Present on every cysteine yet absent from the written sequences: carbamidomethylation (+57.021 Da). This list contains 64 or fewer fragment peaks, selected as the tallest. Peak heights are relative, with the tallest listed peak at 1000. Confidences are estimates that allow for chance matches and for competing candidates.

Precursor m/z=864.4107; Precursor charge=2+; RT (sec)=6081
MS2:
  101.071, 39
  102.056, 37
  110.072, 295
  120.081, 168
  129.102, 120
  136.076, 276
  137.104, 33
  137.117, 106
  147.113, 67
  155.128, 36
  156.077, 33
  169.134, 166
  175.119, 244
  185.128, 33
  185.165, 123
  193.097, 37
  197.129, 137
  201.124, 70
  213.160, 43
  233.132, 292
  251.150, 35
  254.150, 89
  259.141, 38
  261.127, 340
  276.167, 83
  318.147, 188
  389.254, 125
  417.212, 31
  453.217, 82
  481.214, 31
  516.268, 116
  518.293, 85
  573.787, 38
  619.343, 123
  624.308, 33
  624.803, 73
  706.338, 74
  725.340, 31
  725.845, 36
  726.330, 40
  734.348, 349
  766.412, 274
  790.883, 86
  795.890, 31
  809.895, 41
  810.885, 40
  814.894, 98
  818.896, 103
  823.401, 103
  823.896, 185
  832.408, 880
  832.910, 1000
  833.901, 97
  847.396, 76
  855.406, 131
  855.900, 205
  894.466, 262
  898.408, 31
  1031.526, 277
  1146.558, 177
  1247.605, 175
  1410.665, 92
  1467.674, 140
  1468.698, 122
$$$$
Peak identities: 101.071 -> imm Q, 102.056 -> imm E, 110.072 -> imm H, 120.081 -> imm F, 136.076 -> imm Y, 175.119 -> y1, 197.129 -> b2-CH4SO, 233.132 -> a2, 254.150 -> b3-CH4SO, 259.141 -> y2-NH3, 261.127 -> b2, 276.167 -> y2, 318.147 -> b3, 389.254 -> y3, 417.212 -> b4-CH4SO, 453.217 -> a4, 481.214 -> b4, 516.268 -> y8++, 518.293 -> y4, 573.787 -> y9++, 619.343 -> y5, 624.308 -> y10++, 725.340 -> y12-H2O++, 725.845 -> y12-NH3++, 734.348 -> y12++, 766.412 -> y6, 790.883 -> y13++, 832.408 -> prec-CH4SO++, 832.910 -> prec-CH4SO++ 13C, 855.406 -> prec-H2O++, 855.900 -> prec-NH3++, 894.466 -> y7, 898.408 -> b8-CH4SO, 1031.526 -> y8, 1146.558 -> y9, 1247.605 -> y10, 1410.665 -> y11, 1467.674 -> y12
Shortlist: {"M[+15.9949]LGYTDHQFTELTR": "firm, 99%"}
Theoretical neutral mass: 1726.7985 Da
Matched intensity: 78%
Backbone bonds with an ion: 13 of 13
Source protein: Citrate synthase, mitochondrial (CS, O75390)
Taxon: Homo sapiens
Order not shown by the fragments: none

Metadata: The sample was sourced from Homo sapiens. The sample: material: formalin-fixed paraffin-embedded tumor tissue; clinical group: diffuse large B-cell lymphoma; mixed: patient tumor and super-SILAC cell line standard; extract: tryptic peptides, strong anion exchange fractionation. Peptides were fragmented with HCD.